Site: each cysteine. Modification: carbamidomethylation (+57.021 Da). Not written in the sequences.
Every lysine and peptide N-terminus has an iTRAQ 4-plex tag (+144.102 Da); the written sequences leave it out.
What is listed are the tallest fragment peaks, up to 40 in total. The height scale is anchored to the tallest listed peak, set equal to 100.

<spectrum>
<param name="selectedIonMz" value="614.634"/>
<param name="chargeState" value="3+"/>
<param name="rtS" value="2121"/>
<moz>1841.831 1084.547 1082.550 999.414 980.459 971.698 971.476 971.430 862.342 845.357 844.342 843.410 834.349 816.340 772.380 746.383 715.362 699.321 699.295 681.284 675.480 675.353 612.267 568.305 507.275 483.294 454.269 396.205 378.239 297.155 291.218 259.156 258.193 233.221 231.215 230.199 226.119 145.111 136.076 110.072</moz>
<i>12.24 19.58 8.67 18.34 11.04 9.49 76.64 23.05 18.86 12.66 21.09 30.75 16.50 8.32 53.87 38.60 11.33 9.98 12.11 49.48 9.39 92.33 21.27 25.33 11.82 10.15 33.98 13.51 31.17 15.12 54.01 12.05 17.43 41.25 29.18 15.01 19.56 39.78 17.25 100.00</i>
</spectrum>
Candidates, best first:
* NHSESYHAGFNYK [0.90]
Modifications: only the fixed ones; Explained intensity: 27%; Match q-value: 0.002; Neutral mass: 1840.880 Da; Order taken from the database: S3-S5, Y6-N11
Ion assignments:
- Imm-H, 110.072
- Imm-Y, 136.076
- cleaved tag, 145.111
- b1, 259.156
- y1, 291.218
- b2, 396.205
- y2, 454.269
- b5, 699.321
- b6-NH3, 845.357

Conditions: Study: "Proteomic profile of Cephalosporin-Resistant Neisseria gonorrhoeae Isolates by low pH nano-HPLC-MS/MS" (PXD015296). The biological material was derived from Neisseria gonorrhoeae. Recorded for this sample: material: cells; medium: GC agar; time: 20 h growth; extract: whole-cell lysate, tryptic peptides; itraq channels: reference strain ATCC 49226 (114) and three cephalosporin-resistant clinical isolates (115, 116, 117). Peptides were generated by digestion with trypsin. Source instrument: Q Exactive.